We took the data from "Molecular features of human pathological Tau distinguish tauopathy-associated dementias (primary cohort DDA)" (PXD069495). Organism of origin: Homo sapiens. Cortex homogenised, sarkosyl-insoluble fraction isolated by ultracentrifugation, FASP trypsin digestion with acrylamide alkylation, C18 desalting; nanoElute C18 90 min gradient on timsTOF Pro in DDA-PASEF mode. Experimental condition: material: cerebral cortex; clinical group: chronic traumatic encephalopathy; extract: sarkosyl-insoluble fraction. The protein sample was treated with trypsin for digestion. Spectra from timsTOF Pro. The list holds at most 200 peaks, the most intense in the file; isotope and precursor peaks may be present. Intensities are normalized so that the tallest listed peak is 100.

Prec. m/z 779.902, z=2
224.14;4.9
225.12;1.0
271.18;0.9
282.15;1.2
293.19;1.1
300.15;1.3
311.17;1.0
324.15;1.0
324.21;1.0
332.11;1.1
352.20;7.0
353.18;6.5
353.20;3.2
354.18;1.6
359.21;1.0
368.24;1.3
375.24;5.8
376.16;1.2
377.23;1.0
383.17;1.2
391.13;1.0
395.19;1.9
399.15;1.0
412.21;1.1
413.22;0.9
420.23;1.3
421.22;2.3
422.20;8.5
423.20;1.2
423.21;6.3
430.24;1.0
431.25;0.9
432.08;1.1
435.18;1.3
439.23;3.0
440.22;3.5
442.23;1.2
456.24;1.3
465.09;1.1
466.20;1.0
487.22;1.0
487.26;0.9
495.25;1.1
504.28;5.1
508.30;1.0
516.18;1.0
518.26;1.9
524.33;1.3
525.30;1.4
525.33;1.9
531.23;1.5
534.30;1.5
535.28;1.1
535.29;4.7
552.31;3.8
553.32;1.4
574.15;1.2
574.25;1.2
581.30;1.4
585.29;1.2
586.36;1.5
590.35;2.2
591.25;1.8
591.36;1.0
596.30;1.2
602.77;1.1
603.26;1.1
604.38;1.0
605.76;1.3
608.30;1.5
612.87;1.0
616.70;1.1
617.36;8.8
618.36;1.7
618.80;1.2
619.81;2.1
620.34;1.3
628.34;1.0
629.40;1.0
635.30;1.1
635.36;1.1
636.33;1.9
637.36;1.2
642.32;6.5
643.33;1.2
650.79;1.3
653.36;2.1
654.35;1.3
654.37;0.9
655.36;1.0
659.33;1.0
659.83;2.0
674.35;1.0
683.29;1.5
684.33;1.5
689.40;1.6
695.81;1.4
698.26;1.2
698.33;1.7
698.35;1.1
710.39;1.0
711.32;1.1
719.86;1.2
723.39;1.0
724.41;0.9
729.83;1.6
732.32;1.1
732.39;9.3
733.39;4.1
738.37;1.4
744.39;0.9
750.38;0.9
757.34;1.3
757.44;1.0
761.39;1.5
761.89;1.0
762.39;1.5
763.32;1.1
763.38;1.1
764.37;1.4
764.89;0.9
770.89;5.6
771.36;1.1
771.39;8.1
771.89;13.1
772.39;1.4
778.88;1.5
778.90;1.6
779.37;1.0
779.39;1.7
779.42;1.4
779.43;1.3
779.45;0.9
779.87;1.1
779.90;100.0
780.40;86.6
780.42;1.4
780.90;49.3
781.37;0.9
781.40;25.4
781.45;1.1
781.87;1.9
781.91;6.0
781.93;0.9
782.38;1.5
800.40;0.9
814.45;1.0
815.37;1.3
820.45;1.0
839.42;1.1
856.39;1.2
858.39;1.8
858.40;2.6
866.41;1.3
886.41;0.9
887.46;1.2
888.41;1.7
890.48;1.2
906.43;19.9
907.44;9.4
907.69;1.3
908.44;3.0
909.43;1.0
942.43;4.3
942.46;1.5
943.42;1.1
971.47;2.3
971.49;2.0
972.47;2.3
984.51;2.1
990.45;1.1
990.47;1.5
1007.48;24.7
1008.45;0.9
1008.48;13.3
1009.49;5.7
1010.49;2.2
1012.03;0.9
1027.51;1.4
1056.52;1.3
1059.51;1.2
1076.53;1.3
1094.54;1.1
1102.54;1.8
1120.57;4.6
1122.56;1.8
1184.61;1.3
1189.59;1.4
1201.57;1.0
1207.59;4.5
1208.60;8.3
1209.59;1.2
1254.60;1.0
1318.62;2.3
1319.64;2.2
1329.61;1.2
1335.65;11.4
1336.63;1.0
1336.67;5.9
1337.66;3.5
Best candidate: not identified
Observed mass: 1557.789 Da